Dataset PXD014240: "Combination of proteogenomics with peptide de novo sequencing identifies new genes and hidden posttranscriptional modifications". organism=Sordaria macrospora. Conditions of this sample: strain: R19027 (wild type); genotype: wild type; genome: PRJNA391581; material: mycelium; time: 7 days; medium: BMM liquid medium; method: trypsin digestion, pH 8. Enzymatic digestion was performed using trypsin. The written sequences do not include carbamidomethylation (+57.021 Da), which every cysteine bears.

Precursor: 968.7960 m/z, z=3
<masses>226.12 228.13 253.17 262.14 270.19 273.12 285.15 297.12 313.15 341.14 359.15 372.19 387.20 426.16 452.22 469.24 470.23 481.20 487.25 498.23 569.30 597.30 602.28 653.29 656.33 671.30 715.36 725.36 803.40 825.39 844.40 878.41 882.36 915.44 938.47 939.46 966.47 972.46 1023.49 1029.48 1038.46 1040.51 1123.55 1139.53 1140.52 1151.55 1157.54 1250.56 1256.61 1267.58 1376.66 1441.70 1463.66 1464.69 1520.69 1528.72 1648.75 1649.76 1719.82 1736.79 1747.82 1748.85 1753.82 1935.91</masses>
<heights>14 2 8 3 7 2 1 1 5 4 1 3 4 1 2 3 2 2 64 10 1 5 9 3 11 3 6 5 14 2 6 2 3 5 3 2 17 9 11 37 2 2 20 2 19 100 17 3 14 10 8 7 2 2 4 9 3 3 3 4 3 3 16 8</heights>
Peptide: IRPSSDFYGQPQSGQVQGGAELDPQDK
Assignment confidence: 99%
Formula: C124H190N36O45
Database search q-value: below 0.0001
Protein: RNA-binding protein VTS1 (SMACR_06506, A0A8S8ZJF0)
Position in protein: 56-82
Protein's organism: Sordaria macrospora
Precursor neutral mass: 2903.366 Da
Residues whose order the peaks leave open: I1-R2, P3-D6, P11-Q12, P24-Q25, D26-K27
Marked peaks: 226.12: int(QP), 228.13: int(QV), 253.17: b2-NH3, 262.14: y2, 270.19: b2, 273.12: int(QSG), 285.15: int(GQV), 313.15: int(PQS), 341.14: int(DPQ), 372.19: y3-H2O, 426.16: int(DFY), 469.24: y4-H2O, 487.25: y4, 498.23: int(PQSGQ), 597.30: int(PQSGQV), 602.28: y5, 656.33: b6, 715.36: y6, 803.40: b7, 844.40: y7, 915.44: y8, 938.47: a8, 966.47: b8, 972.46: y9, 1023.49: b9, 1029.48: y10, 1123.55: a10, 1139.53: y11-H2O, 1140.52: y11-NH3, 1151.55: b10, 1157.54: y11, 1256.61: y12, 1376.66: b12, 1441.70: y14, 1520.69: b14, 1528.72: y15, 1736.79: y17-NH3, 1747.82: b16, 1753.82: y17